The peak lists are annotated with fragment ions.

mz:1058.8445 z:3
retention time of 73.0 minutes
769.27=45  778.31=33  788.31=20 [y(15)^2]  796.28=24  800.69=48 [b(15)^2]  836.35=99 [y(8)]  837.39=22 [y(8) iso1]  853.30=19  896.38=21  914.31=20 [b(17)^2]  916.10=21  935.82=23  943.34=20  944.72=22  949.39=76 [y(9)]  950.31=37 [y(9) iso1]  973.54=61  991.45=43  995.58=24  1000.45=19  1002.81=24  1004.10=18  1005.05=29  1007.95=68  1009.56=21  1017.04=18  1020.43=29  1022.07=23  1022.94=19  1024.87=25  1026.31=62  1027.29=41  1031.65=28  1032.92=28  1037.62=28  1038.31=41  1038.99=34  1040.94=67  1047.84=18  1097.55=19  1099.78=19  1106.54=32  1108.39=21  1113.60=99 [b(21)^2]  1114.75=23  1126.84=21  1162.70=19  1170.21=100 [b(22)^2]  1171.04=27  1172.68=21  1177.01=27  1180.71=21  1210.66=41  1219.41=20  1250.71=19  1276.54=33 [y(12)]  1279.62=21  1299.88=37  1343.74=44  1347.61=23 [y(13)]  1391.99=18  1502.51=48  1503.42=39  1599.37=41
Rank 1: DCFIVYQGHHGDVGAPMADVILPGAAYTEK 0.60

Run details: The proteins were cleaved with trypsin. Fragmentation: CID. Fragment masses are of low resolution, good to about 0.5 m/z.